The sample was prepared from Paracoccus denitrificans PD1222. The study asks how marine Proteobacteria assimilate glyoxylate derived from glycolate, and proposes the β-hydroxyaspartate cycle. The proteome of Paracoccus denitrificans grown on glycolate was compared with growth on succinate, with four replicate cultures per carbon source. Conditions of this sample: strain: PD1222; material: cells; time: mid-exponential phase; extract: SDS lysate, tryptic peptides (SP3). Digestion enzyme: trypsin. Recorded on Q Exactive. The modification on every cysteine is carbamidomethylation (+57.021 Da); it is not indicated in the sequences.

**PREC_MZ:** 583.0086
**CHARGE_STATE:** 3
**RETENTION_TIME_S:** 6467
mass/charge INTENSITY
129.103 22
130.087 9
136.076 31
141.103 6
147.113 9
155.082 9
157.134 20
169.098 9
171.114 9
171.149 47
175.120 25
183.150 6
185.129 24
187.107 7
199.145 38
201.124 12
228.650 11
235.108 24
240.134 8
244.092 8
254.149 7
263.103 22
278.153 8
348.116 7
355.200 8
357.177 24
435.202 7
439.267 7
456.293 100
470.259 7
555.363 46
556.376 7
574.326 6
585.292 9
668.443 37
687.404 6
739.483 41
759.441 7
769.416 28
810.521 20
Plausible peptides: {"VVVEGDLGPAAALVPALR": "fairly high"}
Chemical formula: C79H135N21O23
Monoisotopic mass: 1746.0040 Da
Error: +0.0 ppm
Intensity explained: 66%
Backbone bonds with an ion: 8 of 17
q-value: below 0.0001
Protein match: 3-hydroxyacyl-CoA dehydrogenase (Pden_0197, A1AYG9)
Residues: 308-325
Protein's organism: Paracoccus denitrificans
Observed mass: 1746.004 Da
Fragment matches: 141.10 = int PA-CO; 155.08 = int GP; 157.13 = int AL-CO; 169.10 = int PA; 171.11 = int LG; 171.15 = a2; 175.12 = y1; 185.13 = int AL; 199.15 = b2; 228.65 = y4++; 240.13 = int PAA; 439.27 = y4-NH3; 456.29 = y4; 555.36 = y5; 668.44 = y6; 739.48 = y7; 769.42 = b8; 810.52 = y8